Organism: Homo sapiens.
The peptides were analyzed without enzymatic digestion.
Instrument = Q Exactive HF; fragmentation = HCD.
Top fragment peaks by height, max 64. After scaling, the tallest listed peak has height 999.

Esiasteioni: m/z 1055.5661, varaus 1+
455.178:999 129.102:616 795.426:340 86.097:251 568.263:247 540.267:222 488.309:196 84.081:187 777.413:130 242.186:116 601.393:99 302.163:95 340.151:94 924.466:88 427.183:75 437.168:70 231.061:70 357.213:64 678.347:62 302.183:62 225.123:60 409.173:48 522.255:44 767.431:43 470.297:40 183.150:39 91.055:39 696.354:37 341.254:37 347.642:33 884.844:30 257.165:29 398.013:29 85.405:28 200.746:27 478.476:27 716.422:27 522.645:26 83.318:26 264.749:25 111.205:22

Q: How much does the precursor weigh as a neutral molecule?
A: Neutral mass: 1054.559 Da; formula: (m/z − 1.00728) × 1.

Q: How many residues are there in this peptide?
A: A total of 9 residues.

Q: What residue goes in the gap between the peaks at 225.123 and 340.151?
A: The gap comes to 115.028. The residue that fits is aspartate (D), residue mass 115.027.

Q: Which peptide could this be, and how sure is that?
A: (pyro)-QLDDLKVEL 99%

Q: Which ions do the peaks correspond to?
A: 84.081 (immonium K-NH3), 86.097 (immonium L/I), 225.123 (b2), 231.061 (internal-DD), 242.186 (internal-LK), 340.151 (b3), 341.254 (internal-LKV), 357.213 (internal-DLK), 427.183 (a4), 437.168 (b4-H2O), 455.178 (b4), 470.297 (y4-H2O), 488.309 (y4), 540.267 (a5), 568.263 (b5), 601.393 (y5), 678.347 (b6-H2O), 696.354 (b6), 716.422 (y6), 767.431 (a7), 777.413 (b7-H2O), 795.426 (b7), 924.466 (b8)

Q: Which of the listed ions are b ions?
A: b2, b3, b4, b5, b6, b7 and b8.